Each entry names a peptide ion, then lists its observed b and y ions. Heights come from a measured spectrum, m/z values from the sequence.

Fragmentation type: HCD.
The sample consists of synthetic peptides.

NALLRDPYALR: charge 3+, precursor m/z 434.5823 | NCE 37
mz 175.119, I 100, annotation y1;
mz 186.087, I 11, annotation b2;
mz 288.203, I 50, annotation y2;
mz 299.171, I 4, annotation b3;
mz 310.182, I 3, annotation y5 2+;
mz 359.240, I 34, annotation y3;
mz 445.746, I 12, annotation y7 2+;
mz 502.288, I 36, annotation y8 2+;
mz 522.303, I 12, annotation y4;
mz 558.830, I 19, annotation y9 2+;
mz 564.314, I 2, annotation b10 2+;
mz 594.348, I 9, annotation y10 2+;
mz 619.356, I 60, annotation y5;
mz 683.383, I 2, annotation b6;
mz 734.383, I 7, annotation y6

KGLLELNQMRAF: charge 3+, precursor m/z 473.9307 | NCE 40
mz 166.086, I 98, annotation y1;
mz 186.124, I 19, annotation b2;
mz 237.123, I 19, annotation y2;
mz 299.208, I 67, annotation b3;
mz 393.224, I 80, annotation y3;
mz 412.292, I 93, annotation b4;
mz 524.265, I 100, annotation y4;
mz 541.334, I 86, annotation b5;
mz 592.334, I 6, annotation b10 2+;
mz 652.324, I 59, annotation y5;
mz 654.419, I 27, annotation b6;
mz 766.366, I 43, annotation y6;
mz 879.451, I 6, annotation y7

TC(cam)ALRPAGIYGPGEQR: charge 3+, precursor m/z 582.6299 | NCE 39
mz 175.119, I 62, annotation y1;
mz 262.086, I 24, annotation b2;
mz 293.651, I 54, annotation y5 2+;
mz 303.178, I 57, annotation y2;
mz 322.162, I 8, annotation y6 2+;
mz 333.123, I 12, annotation b3;
mz 414.213, I 13, annotation b8 2+;
mz 432.220, I 6, annotation y3;
mz 446.207, I 4, annotation b4;
mz 489.242, I 62, annotation y4;
mz 572.791, I 3, annotation y11 2+;
mz 586.294, I 69, annotation y5;
mz 602.308, I 18, annotation b5;
mz 643.316, I 100, annotation y6;
mz 650.841, I 6, annotation y12 2+;
mz 707.383, I 23, annotation y13 2+;
mz 742.902, I 85, annotation y14 2+;
mz 806.379, I 53, annotation y7;
mz 822.917, I 18, annotation y15 2+;
mz 827.419, I 70, annotation b8;
mz 919.463, I 5, annotation y8;
mz 940.503, I 31, annotation b9;
mz 976.485, I 7, annotation y9;
mz 1144.575, I 31, annotation y11;
mz 1160.588, I 5, annotation b11

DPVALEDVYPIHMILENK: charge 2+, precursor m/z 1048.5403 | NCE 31
mz 147.113, I 4, annotation y1;
mz 213.087, I 25, annotation b2;
mz 261.156, I 20, annotation y2;
mz 312.155, I 71, annotation b3;
mz 383.193, I 100, annotation b4;
mz 390.198, I 8, annotation y3;
mz 496.277, I 40, annotation b5;
mz 503.282, I 16, annotation y4;
mz 547.805, I 3, annotation y9 2+;
mz 616.366, I 12, annotation y5;
mz 625.319, I 26, annotation b6;
mz 629.337, I 4, annotation y10 2+;
mz 740.346, I 29, annotation b7;
mz 747.407, I 14, annotation y6;
mz 800.906, I 2, annotation y13 2+;
mz 839.415, I 22, annotation b8;
mz 884.466, I 24, annotation y7;
mz 892.966, I 7, annotation y15 2+;
mz 942.500, I 2, annotation y16 2+;
mz 991.027, I 6, annotation y17 2+;
mz 1002.478, I 8, annotation b9;
mz 1094.603, I 65, annotation y9;
mz 1099.531, I 3, annotation b10;
mz 1212.615, I 7, annotation b11;
mz 1257.666, I 39, annotation y10;
mz 1349.674, I 3, annotation b12;
mz 1356.734, I 17, annotation y11;
mz 1471.761, I 23, annotation y12;
mz 1480.714, I 3, annotation b13;
mz 1593.798, I 4, annotation b14;
mz 1600.804, I 20, annotation y13;
mz 1706.882, I 2, annotation b15;
mz 1713.888, I 15, annotation y14;
mz 1784.925, I 10, annotation y15;
mz 1835.925, I 2, annotation b16;
mz 1883.994, I 2, annotation y16